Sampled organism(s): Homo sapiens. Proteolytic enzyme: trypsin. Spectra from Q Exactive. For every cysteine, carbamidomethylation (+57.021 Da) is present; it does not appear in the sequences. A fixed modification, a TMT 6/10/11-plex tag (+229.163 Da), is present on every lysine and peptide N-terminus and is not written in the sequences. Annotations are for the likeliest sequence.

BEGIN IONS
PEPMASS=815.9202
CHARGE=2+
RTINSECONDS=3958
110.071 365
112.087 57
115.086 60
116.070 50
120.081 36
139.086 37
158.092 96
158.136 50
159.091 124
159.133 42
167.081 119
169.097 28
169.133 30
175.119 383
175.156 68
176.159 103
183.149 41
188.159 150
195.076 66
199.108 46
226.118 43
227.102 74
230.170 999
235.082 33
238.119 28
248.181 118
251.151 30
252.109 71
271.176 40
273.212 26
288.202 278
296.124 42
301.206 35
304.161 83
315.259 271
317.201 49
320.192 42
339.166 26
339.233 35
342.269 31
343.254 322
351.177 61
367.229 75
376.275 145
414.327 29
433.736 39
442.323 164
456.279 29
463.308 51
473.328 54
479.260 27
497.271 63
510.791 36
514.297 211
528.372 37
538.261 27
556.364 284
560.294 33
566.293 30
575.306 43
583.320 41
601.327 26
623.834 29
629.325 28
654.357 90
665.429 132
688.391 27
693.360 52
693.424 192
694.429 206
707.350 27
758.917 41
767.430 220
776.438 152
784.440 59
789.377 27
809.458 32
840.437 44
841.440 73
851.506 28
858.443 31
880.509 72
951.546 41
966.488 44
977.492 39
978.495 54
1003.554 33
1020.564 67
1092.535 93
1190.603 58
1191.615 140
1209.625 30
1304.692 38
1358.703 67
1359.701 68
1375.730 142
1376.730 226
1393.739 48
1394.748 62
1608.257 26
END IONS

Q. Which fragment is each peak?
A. 175.119 -> y1, 288.202 -> y2, 514.297 -> y4, 343.254 -> b1, 442.323 -> b2, 556.364 -> b3, 693.424 -> b4, 158.092 -> y1-NH3, 271.176 -> y2-NH3, 497.271 -> y4-NH3, 583.320 -> y5-H3PO4, 654.357 -> y6-H3PO4, 840.437 -> y7-H3PO4, 977.492 -> y8-H3PO4, 1190.603 -> y10-H3PO4, 315.259 -> a1, 414.327 -> a2, 528.372 -> a3, 665.429 -> a4, 351.177 -> internal-VNH, 110.071 -> imm H, 112.087 -> imm R-NH3, 159.091 -> imm W, 230.170 -> cleaved tag

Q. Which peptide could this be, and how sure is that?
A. IVNHWAS[Phospho]PELR, probability 99%

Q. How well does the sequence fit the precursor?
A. A theoretical m/z of 815.9188 puts the error at +1.7 ppm.

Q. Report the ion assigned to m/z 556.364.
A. m/z 556.364 represents b3, namely the first 3 residues (IVN), charge 1+.

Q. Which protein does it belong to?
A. Protein transport protein Sec16A (SEC16A, O15027), residues 308 to 318.